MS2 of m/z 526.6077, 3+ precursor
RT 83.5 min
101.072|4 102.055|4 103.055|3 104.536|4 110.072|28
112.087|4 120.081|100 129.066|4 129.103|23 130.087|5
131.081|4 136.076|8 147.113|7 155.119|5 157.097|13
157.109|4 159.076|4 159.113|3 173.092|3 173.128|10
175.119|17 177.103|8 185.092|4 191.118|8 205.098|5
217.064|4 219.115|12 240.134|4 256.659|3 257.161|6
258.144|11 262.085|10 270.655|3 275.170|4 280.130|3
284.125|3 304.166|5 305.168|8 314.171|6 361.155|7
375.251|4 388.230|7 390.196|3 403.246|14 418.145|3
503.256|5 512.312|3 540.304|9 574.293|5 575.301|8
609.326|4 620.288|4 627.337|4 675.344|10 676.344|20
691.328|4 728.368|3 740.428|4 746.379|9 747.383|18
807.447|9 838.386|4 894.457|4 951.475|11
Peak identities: [(147.113, "y1 +K"), (275.170, "y2 +Q"), (390.196, "y3 +D"), (620.288, "y5 +TE"), (691.328, "y6 +A"), (838.386, "y7 +F"), (951.475, "y8 +L"), (403.246, "b3 +RVF"), (540.304, "b4 +H"), (270.655, "b4 2+"), (627.337, "b5 +S"), (314.171, "b5 2+"), (740.428, "b6 +L"), (129.103, "y1-H2O"), (130.087, "y1-NH3"), (257.161, "y2-H2O"), (258.144, "y2-NH3"), (120.081, "b2-NH3 2+"), (609.326, "b5-H2O"), (305.168, "b5-H2O 2+"), (375.251, "a3"), (512.312, "a4"), (173.092, "internal-AT"), (191.118, "internal-FA-CO"), (219.115, "internal-FA"), (101.072, "immonium Q"), (102.055, "immonium E"), (110.072, "immonium H"), (112.087, "immonium R-NH3")]
Candidate: RVFHSLFATEDQK 99%
Mods: none | Molecular formula: C71H108N20O21 | Precursor mass error: +0.9 ppm | Bonds covered: 9 of 12 | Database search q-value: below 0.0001 | Protein: Enoyl-CoA hydratase/isomerase family protein (L490_4440, A0ABR4RLN0) | Protein positions: 229-241 | Taxon: Bordetella bronchiseptica | Precursor neutral mass: 1576.801 Da
Another precursor seems to contribute: VGFATADNVR (2+), giving b2 157.097, y1 175.119, b3 304.166, y3 388.230, y4 503.256, y5 574.293, y6 675.344, y7 746.379

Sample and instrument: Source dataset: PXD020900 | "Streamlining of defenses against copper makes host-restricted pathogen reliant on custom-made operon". Source species: Bordetella bronchiseptica. Recorded for this sample: material: cells; medium: Stainer-Scholte medium. The proteins had been digested by trypsin. MS instrument: Q Exactive.